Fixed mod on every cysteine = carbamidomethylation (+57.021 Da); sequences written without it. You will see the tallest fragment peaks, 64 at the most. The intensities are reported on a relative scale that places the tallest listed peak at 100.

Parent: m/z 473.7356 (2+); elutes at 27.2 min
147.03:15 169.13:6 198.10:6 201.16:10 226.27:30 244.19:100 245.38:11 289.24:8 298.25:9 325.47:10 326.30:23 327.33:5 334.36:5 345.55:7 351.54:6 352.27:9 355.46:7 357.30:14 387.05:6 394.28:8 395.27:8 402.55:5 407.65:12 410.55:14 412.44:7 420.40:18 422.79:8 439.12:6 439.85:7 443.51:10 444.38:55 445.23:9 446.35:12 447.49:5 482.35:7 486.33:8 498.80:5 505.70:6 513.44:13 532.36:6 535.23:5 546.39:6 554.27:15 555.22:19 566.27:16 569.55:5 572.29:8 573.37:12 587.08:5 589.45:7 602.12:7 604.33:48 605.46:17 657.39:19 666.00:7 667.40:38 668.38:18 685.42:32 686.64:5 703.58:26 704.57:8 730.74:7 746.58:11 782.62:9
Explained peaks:
m/z 147.03: y1
m/z 357.30: y3
m/z 444.38: y4
m/z 604.33: y5
m/z 703.58: y6
m/z 352.27: y6(2+)
m/z 572.29: b5-H2O
m/z 226.27: y2-H2O or b2-H2O
m/z 244.19: y2 or b2
m/z 685.42: b6-H2O or y6-H2O
m/z 445.23: y4 isotope
m/z 605.46: y5 isotope
m/z 704.57: y6 isotope
Plausible peptides:
  QDVCSLPK (99%)
Bonds covered: 5 of 7
Precursor neutral mass: 945.457 Da

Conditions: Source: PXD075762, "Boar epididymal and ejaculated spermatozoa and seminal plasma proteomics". Derived from Sus scrofa domesticus. Experimental condition: strain: Pietrain; material: epididymal spermatozoa; health: mature fertile; fraction: gel band 16; extract: SDS extraction, SDS-PAGE in-gel tryptic digest. Digestion: trypsin. Setup: LTQ Orbitrap Velos, CID. Fragment masses are of low resolution, good to about 0.5 m/z.